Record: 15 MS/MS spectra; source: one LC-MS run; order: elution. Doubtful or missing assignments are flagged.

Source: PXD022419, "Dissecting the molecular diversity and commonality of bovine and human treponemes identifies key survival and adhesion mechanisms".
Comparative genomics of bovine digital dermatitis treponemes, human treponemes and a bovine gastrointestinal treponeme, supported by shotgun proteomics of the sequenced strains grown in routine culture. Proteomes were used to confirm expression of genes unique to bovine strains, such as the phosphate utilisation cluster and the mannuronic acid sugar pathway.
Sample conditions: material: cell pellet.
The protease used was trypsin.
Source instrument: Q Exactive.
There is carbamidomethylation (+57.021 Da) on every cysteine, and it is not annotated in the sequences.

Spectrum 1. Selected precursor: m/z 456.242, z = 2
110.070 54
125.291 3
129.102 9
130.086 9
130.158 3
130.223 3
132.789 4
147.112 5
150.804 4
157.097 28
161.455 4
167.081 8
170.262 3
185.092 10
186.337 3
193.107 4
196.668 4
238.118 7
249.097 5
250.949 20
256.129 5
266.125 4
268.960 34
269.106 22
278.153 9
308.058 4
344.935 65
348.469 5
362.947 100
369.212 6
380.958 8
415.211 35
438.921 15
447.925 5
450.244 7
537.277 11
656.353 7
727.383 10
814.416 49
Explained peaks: [(147.112, "y1 +K"), (278.153, "y2 +M"), (415.211, "y3 +H"), (656.353, "y5 +IQ"), (727.383, "y6 +A"), (814.416, "y7 +S"), (185.092, "b2 +PS"), (256.129, "b3 +A"), (369.212, "b4 +I"), (129.102, "y1-H2O"), (130.086, "y1-NH3"), (167.081, "b2-H2O"), (238.118, "b3-H2O"), (157.097, "a2"), (266.125, "internal QH"), (269.106, "internal HM"), (450.244, "internal AIQH"), (110.070, "immonium H")]
Match: PSAIQHMK
Confidence: 99%
Other possibilities: none in contention
Formula: C39H66N12O11S
Neutral mass: 910.469 Da

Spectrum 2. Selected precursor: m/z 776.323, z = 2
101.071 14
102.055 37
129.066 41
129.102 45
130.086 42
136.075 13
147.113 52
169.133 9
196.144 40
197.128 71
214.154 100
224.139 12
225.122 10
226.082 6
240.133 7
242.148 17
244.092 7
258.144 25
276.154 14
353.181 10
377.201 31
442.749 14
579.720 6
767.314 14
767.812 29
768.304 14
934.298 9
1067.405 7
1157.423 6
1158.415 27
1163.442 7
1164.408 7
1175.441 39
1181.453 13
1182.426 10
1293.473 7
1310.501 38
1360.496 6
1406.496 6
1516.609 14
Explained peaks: [(147.113, "y1 +K"), (276.154, "y2 +E"), (377.201, "y3 +T"), (1067.405, "y9"), (1181.453, "y10 +N"), (1310.501, "y11 +E"), (242.148, "b2 +QI"), (1175.441, "b10"), (129.102, "y1-H2O"), (130.086, "y1-NH3"), (258.144, "y2-H2O"), (1163.442, "y10-H2O"), (1164.408, "y10-NH3"), (1293.473, "y11-NH3"), (224.139, "b2-H2O"), (225.122, "b2-NH3"), (353.181, "b3-H2O"), (1157.423, "b10-H2O"), (1158.415, "b10-NH3"), (101.071, "a1"), (214.154, "a2"), (767.314, "p-H2O++"), (767.812, "p-NH3++"), (226.082, "internal EN-H2O"), (244.092, "internal EN"), (102.055, "immonium E"), (136.075, "immonium Y")]
Match: QIENSSSEYDTEK + a sodium ion in place of a proton (+21.982 Da) (site open)
Confidence: 90%
Other possibilities: none in contention
Neutral mass: 1550.631 Da

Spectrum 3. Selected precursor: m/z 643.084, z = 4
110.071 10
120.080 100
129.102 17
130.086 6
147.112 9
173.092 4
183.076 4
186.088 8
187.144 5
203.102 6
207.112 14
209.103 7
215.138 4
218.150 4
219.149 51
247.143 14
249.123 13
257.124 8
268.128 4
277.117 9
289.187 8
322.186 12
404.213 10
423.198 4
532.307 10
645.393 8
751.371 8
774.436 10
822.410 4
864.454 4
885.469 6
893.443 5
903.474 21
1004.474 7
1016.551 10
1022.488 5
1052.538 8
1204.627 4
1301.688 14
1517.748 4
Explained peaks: [(147.112, "y1 +K"), (218.150, "y2 +A"), (289.187, "y3 +A"), (404.213, "y4 +D"), (532.307, "y5 +K"), (645.393, "y6 +I"), (774.436, "y7 +E"), (903.474, "y8 +E"), (1016.551, "y9 +L"), (1204.627, "y11 +ST"), (1301.688, "y12 +P"), (1517.748, "y14 +DT"), (247.143, "b2 +VF"), (1052.538, "b10"), (129.102, "y1-H2O"), (130.086, "y1-NH3"), (885.469, "y8-H2O"), (219.149, "a2"), (186.088, "internal GQ"), (187.144, "internal TL-CO"), (209.103, "internal AH"), (215.138, "internal TL"), (249.123, "internal FE-CO"), (257.124, "internal AGQ"), (277.117, "internal FE"), (322.186, "internal IAH"), (423.198, "internal AHVD"), (110.071, "immonium H"), (120.080, "immonium F")]
Match: VFEAGQIAHVDTPSTLEEIKDAAK
Confidence: 99%
Other possibilities: none in contention
Formula: C113H181N29O39
Neutral mass: 2568.307 Da

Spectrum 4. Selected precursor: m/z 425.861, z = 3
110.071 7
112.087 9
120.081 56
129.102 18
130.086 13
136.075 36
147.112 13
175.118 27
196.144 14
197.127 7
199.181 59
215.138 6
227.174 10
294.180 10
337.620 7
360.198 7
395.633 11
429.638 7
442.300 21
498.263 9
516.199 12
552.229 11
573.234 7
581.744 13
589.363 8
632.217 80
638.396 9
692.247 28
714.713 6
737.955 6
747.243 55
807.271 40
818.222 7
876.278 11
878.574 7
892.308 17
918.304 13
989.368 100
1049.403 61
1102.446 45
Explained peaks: [(175.118, "y1 +R"), (360.198, "y3 +GQ"), (807.271, "y6 +D[+37.9469]YM"), (1049.403, "y8 +LE"), (581.744, "y9++ +I"), (227.174, "b2 +LI"), (918.304, "y7-H2O"), (516.199, "y8-H2O++"), (573.234, "y9-NH3++"), (199.181, "a2"), (112.087, "immonium R-NH3"), (136.075, "immonium Y")]
Match: LILEDYMGQR, carrying a calcium ion in place of two protons (+37.947 Da) at an undetermined site
Confidence: 90%
Other possibilities: none in contention
Neutral mass: 1274.561 Da

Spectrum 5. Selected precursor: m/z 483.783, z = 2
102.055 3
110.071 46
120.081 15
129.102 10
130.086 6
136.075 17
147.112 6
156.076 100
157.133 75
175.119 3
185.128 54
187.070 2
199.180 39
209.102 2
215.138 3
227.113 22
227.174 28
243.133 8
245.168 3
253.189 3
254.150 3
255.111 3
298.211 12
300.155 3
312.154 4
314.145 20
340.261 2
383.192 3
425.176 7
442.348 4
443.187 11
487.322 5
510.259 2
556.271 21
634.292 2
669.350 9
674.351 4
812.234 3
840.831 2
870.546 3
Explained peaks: [(156.076, "y1 +H"), (227.113, "y2 +A"), (314.145, "y3 +S"), (443.187, "y4 +E"), (556.271, "y5 +L"), (669.350, "y6 +L"), (185.128, "b2 +AL"), (298.211, "b3 +L"), (209.102, "y2-H2O"), (425.176, "y4-H2O"), (157.133, "a2"), (199.180, "internal LL-CO"), (215.138, "internal LE-CO"), (227.174, "internal LL"), (243.133, "internal LE"), (340.261, "internal LLL"), (102.055, "immonium E"), (110.071, "immonium H")]
Match: ALLLLESAH
Confidence: 99%
Other possibilities: none in contention
Formula: C44H75N11O13
Neutral mass: 965.551 Da

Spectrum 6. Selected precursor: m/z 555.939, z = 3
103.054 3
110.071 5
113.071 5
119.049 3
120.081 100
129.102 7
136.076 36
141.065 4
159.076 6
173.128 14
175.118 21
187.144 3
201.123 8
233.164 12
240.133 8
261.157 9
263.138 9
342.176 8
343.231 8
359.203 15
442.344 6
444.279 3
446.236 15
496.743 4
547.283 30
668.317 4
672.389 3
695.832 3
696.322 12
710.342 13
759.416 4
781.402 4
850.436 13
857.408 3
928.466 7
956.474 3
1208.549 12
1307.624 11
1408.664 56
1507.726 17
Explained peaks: [(175.118, "y1 +R"), (359.203, "y3 +PS"), (446.236, "y4 +S"), (547.283, "y5 +T"), (710.342, "y6 +Y"), (857.408, "y7 +F"), (1208.549, "y10 +SE[+21.9819]I"), (1408.664, "y12 +TV"), (1507.726, "y13 +V"), (159.076, "b2 +GT"), (696.322, "b7"), (956.474, "b9 +IF"), (1307.624, "b12 +YTS"), (342.176, "y3-NH3"), (695.832, "y12-H2O++"), (141.065, "b2-H2O"), (240.133, "b3-H2O"), (668.317, "a7"), (928.466, "a9"), (173.128, "internal TV-CO"), (201.123, "internal TV"), (233.164, "internal IF-CO"), (261.157, "internal IF"), (120.081, "immonium F"), (136.076, "immonium Y")]
Match: GTVTVSEIFYTSPSR, carrying a sodium ion in place of a proton (+21.982 Da) at an undetermined site
Confidence: 90%
Other possibilities: none in contention
Neutral mass: 1664.795 Da

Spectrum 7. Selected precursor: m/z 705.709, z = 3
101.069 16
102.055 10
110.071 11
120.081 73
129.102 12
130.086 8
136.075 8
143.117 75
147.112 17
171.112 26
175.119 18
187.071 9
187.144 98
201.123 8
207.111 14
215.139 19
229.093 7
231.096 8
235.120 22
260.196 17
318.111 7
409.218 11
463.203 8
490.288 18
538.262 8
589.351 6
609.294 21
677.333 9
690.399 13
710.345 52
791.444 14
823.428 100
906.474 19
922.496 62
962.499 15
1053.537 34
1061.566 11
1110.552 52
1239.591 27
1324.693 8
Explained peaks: [(147.112, "y1 +K"), (260.196, "y2 +I"), (490.288, "y4 +TE"), (589.351, "y5 +V"), (690.399, "y6 +T"), (791.444, "y7 +T"), (906.474, "y8 +D"), (1053.537, "y9 +F"), (1324.693, "y12 +TAV"), (215.139, "b2 +TL"), (677.333, "b6"), (962.499, "b9 +ITA"), (1061.566, "b10 +V"), (129.102, "y1-H2O"), (130.086, "y1-NH3"), (187.144, "a2"), (143.117, "internal AV-CO"), (171.112, "internal AV"), (201.123, "internal TV"), (229.093, "internal NN"), (231.096, "internal TE"), (235.120, "internal PH"), (463.203, "internal NNPH"), (102.055, "immonium E"), (110.071, "immonium H"), (120.081, "immonium F")]
Match: TLNNPHITAVFDTTVTEIK as its M+1 isotope
Confidence: 99%
Other possibilities: none in contention
Formula: C94H152N24O31
Neutral mass: 2114.105 Da (M+1 peak)

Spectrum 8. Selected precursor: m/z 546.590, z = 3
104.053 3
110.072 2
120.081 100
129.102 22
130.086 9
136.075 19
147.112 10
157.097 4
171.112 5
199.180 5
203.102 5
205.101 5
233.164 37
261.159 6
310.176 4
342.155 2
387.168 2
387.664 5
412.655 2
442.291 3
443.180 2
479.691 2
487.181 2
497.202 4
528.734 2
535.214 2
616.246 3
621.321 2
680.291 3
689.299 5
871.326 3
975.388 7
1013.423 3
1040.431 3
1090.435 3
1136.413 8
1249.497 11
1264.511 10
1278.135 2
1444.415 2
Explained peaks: [(147.112, "y1 +K"), (310.176, "y2 +Y"), (497.202, "y8++"), (1264.511, "y11 +GVD"), (689.299, "y12++ +I"), (261.159, "b2 +FI"), (1013.423, "b9"), (129.102, "y1-H2O"), (130.086, "y1-NH3"), (975.388, "y8-H2O"), (680.291, "y12-H2O++"), (233.164, "a2"), (157.097, "internal GV"), (171.112, "internal IG"), (104.053, "immonium M"), (120.081, "immonium F"), (136.075, "immonium Y")]
Match: FIIGVDSDQAMLYK, carrying a calcium ion in place of two protons (+37.947 Da) at an undetermined site
Confidence: 40%
Other possibilities: none in contention
Neutral mass: 1636.748 Da

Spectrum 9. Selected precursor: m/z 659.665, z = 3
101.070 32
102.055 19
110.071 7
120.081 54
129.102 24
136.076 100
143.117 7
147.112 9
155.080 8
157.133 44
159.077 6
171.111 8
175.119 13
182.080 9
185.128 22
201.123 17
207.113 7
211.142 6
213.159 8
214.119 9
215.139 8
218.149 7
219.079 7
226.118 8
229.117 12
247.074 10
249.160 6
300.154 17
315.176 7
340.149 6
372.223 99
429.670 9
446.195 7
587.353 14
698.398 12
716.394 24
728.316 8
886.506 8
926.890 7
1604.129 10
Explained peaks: [(175.119, "y1 +R"), (587.353, "y5"), (716.394, "y6 +E"), (886.506, "y8 +AV"), (728.316, "b6"), (340.149, "b3-NH3"), (101.070, "a1"), (300.154, "internal AVE"), (102.055, "immonium E"), (136.076, "immonium Y")]
Match: QLDENQYAQAVEVLAER as its M+1 isotope
Confidence: 85%
Other possibilities: none in contention
Formula: C84H134N24O31
Neutral mass: 1975.973 Da (M+1 peak)

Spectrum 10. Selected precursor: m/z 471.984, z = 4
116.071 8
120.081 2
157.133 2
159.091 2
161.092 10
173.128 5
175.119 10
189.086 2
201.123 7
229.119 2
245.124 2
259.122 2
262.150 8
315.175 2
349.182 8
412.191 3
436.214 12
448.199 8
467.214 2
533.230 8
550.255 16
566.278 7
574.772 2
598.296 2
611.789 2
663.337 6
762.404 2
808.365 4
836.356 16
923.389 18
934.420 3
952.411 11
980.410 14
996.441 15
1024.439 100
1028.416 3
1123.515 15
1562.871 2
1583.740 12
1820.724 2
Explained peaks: [(175.119, "y1 +R"), (262.150, "y2 +S"), (349.182, "y3 +S"), (436.214, "y4 +S"), (550.255, "y5 +N"), (663.337, "y6 +L"), (762.404, "y7 +V"), (1583.740, "y14"), (189.086, "b2 +TS"), (1024.439, "b9"), (1123.515, "b10 +V"), (245.124, "y2-NH3"), (533.230, "y5-NH3"), (161.092, "a2"), (996.441, "a9"), (173.128, "internal SL-CO"), (201.123, "internal SL"), (159.091, "immonium W")]
Match: TSLAIGQWEVVLNSSSR with a calcium ion in place of two protons (+37.947 Da); the site is not settled
Confidence: 90%
Other possibilities: none in contention
Neutral mass: 1883.907 Da

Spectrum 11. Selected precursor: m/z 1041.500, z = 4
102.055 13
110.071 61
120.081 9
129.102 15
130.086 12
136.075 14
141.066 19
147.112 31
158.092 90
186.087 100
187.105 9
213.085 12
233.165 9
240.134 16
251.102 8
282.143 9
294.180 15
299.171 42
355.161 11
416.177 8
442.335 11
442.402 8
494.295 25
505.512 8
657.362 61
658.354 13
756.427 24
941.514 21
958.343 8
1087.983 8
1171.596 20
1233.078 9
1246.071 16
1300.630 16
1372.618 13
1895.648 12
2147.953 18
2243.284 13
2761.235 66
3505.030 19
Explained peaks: [(147.112, "y1 +K"), (294.180, "y2 +F"), (494.295, "y4 +SL"), (657.362, "y5 +Y"), (756.427, "y6 +V"), (941.514, "y8 +NA"), (1171.596, "y10 +ET"), (1300.630, "y11 +E"), (186.087, "b2 +NA"), (299.171, "b3 +I"), (2761.235, "b27"), (129.102, "y1-H2O"), (130.086, "y1-NH3"), (282.143, "b3-NH3"), (1372.618, "b27-NH3++"), (158.092, "a2"), (251.102, "internal YS"), (355.161, "internal PEQ"), (416.177, "internal ETNA"), (102.055, "immonium E"), (110.071, "immonium H"), (120.081, "immonium F"), (136.075, "immonium Y")]
Match: NAIEDAGIHPEQIGYIDAHGTATDVGDVEETNAVYSLFK as its M+3 isotope
Confidence: 85%
Other possibilities: NAIEDAGIHPEQ[+0.9840]IGYIDAHGTATDVGDVEETNAVYSLFK as its M+2 isotope (5%)
Either deamidation, or the instrument picked a heavier isotope.
Formula: C182H275N47O65
Neutral mass: 4161.971 Da (M+3 peak)

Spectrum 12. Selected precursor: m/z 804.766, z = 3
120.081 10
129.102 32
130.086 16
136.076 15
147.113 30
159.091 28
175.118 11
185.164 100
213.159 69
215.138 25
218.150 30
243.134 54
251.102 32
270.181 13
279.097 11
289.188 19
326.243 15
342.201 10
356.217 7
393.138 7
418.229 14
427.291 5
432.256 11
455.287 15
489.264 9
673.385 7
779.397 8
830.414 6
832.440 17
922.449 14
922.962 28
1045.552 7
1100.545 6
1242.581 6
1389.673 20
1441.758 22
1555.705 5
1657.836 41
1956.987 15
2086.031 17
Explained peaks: [(147.113, "y1 +K"), (218.150, "y2 +A"), (289.188, "y3 +A"), (418.229, "y4 +E"), (489.264, "y5 +A"), (673.385, "y7 +AL"), (1441.758, "y14"), (1657.836, "y16 +TD"), (922.449, "y17++ +W"), (1956.987, "y18 +I"), (2086.031, "y19 +E"), (213.159, "b2 +LV"), (326.243, "b3 +L"), (455.287, "b4 +E"), (129.102, "y1-H2O"), (130.086, "y1-NH3"), (185.164, "a2"), (427.291, "a4"), (215.138, "internal TI"), (243.134, "internal LE"), (342.201, "internal VLE"), (356.217, "internal LEI"), (159.091, "immonium W")]
Match: LVLEIWTDGTIRPEDALAEAAK as its M+1 isotope
Confidence: 99%
Other possibilities: none in contention
Formula: C108H175N27O35
Neutral mass: 2411.276 Da (M+1 peak)

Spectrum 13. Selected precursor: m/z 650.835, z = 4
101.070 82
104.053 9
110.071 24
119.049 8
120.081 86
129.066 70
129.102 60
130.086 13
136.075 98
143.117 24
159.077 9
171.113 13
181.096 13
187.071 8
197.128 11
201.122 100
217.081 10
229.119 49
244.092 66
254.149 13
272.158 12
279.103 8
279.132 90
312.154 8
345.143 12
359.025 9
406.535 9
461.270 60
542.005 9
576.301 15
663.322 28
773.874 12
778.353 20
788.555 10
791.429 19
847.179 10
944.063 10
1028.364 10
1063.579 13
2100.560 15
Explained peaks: [(461.270, "y4"), (576.301, "y5 +N[+0.9840]"), (663.322, "y6 +S"), (778.353, "y7 +D"), (773.874, "y14++"), (129.066, "b2 +GA"), (244.092, "b3 +D"), (129.102, "y1-H2O"), (130.086, "y1-NH3"), (101.070, "a2"), (143.117, "internal GI-CO"), (159.077, "internal TG"), (171.113, "internal GI"), (187.071, "internal AD"), (201.122, "internal DL-CO"), (229.119, "internal DL"), (254.149, "internal LTG-H2O"), (272.158, "internal LTG"), (110.071, "immonium H"), (136.075, "immonium Y")]
Match: GADLTGIVDVLHGVAYQIDSN[+0.9840]GKEK
Confidence: 90%
Other possibilities: none in contention
Formula: C113H182N30O40
Neutral mass: 2599.311 Da

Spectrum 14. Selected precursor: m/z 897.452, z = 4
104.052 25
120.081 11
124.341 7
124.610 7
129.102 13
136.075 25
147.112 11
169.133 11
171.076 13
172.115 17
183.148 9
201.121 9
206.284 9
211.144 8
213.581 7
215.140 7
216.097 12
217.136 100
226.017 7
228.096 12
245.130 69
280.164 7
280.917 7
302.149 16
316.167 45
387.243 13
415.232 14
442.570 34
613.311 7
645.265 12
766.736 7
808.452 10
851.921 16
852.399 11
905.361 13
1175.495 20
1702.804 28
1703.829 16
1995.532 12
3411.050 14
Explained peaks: [(147.112, "y1 +K"), (645.265, "y5"), (1175.495, "y10"), (1702.804, "y15"), (851.921, "y15++"), (245.130, "b2 +ML"), (316.167, "b3 +A"), (129.102, "y1-H2O"), (217.136, "a2"), (183.148, "internal PI-CO"), (201.121, "internal VT"), (211.144, "internal PI"), (216.097, "internal SGA"), (302.149, "internal PFG"), (415.232, "internal AVPF"), (104.052, "immonium M"), (120.081, "immonium F")]
Match: MLAAPIKGDTPVTSGESGAVPFGLLSAIMQHDDMK as its M+2 isotope
Confidence: 60%
Other possibilities: none in contention
Neutral mass: 3585.779 Da (M+2 peak)

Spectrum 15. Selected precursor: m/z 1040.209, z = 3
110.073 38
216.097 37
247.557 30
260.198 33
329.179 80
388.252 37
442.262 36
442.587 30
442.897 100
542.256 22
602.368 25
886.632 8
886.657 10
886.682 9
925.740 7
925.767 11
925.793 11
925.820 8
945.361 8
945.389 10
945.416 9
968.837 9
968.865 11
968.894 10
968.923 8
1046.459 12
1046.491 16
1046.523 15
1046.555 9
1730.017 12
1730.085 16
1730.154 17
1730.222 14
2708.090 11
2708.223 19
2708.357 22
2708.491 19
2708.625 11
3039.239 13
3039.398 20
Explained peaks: [(260.198, "y2 +IK"), (388.252, "y3 +Q"), (1046.523, "y9"), (216.097, "b2 +NT"), (329.179, "b3 +I"), (442.262, "b4 +I")]
Match: NTIIIMTSNLGSELILAADTPEEMTAQIK as its M+1 isotope
Confidence: 60%
Other possibilities: none in contention
Neutral mass: 3117.605 Da (M+1 peak)